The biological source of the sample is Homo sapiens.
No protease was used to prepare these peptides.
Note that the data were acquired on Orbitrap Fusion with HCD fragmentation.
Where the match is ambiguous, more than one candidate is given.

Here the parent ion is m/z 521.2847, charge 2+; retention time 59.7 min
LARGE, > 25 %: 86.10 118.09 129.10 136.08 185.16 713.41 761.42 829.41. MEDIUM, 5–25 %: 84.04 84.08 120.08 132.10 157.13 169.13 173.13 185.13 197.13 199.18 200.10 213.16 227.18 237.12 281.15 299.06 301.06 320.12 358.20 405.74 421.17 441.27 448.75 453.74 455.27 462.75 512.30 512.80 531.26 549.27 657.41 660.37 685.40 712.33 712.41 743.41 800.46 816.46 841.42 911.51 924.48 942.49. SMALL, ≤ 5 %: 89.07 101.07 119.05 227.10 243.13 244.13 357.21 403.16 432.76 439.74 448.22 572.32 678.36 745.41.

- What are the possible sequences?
  VLKDGFTYV (near certain)

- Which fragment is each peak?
  - 84.08: imm. K-NH3
- 86.10: imm. L/I
- 118.09: y1
- 120.08: imm. F
- 136.08: imm. Y
- 185.16: a2
- 213.16: b2
- 244.13: internal KD
- 281.15: y2
- 320.12: internal DGF
- 357.21: internal LKD
- 421.17: internal DGFT
- 448.22: internal KDGF
- 453.74: b8-H2O++
- 462.75: b8++
- 660.37: b6
- 743.41: b7-H2O
- 761.42: b7
- 829.41: y7
- 924.48: b8
- 942.49: y8

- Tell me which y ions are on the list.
  y1, y2, y7 and y8.

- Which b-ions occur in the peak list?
  b2, b6, b7 and b8.